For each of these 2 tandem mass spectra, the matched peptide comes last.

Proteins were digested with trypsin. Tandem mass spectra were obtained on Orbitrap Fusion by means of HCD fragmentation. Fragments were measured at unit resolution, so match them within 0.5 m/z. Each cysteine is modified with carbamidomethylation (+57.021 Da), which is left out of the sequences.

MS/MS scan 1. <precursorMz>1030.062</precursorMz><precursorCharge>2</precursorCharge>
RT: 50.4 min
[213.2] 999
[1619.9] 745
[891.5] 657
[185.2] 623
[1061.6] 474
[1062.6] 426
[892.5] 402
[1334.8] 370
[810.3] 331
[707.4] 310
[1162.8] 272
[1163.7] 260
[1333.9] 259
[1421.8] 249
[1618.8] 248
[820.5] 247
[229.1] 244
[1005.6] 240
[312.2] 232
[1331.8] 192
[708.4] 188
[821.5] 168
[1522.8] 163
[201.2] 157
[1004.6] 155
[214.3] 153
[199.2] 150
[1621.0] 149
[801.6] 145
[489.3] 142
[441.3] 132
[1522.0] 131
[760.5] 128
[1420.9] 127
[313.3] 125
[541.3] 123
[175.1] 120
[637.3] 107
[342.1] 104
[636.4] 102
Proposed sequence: VIVEPTSGNTGIALAFTAAAR 99%
Mods: none
Interpreted peaks: 175.1 y1 | 185.2 a2 | 213.2 b2 | 229.1 y2-NH3 | 312.2 b3 | 441.3 b4 | 489.3 y5 | 636.4 y6 | 707.4 y7 | 810.3 y17^2+ | 820.5 y8 | 821.5 y8 isotope | 891.5 y9 | 892.5 y9 isotope | 1004.6 y10 | 1061.6 y11 | 1162.8 y12 | 1333.9 y14 | 1334.8 b14-H2O | 1420.9 y15 | 1522.0 y16 | 1618.8 y17

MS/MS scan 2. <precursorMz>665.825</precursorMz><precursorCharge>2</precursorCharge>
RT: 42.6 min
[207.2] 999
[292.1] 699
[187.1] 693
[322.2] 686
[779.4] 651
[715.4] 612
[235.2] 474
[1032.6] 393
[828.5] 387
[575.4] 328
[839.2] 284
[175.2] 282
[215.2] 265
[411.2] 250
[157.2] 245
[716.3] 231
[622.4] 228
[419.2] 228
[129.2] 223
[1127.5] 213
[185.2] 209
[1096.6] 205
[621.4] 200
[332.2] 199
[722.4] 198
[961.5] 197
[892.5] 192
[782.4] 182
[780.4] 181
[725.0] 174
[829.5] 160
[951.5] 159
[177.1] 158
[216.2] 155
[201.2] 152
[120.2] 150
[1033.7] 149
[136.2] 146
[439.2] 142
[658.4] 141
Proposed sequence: SFGFIGM[+15.9949]GVSGGAK 99%
Mods: oxidation on M7
Interpreted peaks: 120.2 Imm-F | 129.2 y1-H2O | 201.2 y2-NH3 | 207.2 a2 | 235.2 b2 | 292.1 b3 | 332.2 y4 | 411.2 a4 | 419.2 y5 | 439.2 b4 | 575.4 y7 | 622.4 y13^2+ | 722.4 y8 | 779.4 y9 | 780.4 y9 isotope | 892.5 y10 | 1096.6 y12